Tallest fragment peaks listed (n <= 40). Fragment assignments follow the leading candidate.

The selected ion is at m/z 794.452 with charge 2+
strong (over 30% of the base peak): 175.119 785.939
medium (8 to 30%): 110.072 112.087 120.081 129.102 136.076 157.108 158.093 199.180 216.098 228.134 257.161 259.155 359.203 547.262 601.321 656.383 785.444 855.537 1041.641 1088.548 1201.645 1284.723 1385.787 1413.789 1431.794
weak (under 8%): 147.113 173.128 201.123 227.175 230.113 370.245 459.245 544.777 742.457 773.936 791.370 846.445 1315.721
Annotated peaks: 112.087 R-NH3 immonium, 120.081 F immonium, 157.108 y1-H2O, 158.093 y1-NH3, 175.119 y1, 199.180 int II-CO, 227.175 int II, 228.134 int NI, 257.161 y2-NH3, 370.245 y3-NH3, 459.245 b9++, 544.777 b11++, 547.262 b5, 601.321 b12++, 742.457 y7, 785.444 precursor-H2O++, 785.939 precursor-NH3++, 846.445 b8, 855.537 y8, 1041.641 y10, 1088.548 b11, 1284.723 y13, 1385.787 a14, 1413.789 b14, 1431.794 y14
Assignment: RFGGESVLAGNIIVR - secure
Mods: none
Theoretical neutral mass: 1586.8893 Da
Intensity explained: 73%
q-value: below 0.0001

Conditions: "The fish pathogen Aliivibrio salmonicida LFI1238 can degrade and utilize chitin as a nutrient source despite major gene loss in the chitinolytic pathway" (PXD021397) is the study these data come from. Species of origin: Aliivibrio salmonicida LFI1238. Experimental condition: strain: LFI1238; medium: minimal medium with 1% beta-chitin as sole carbon source; time: mid-exponential phase. The peptides result from digestion with trypsin. Precursors were fragmented using HCD; instrument: Q Exactive.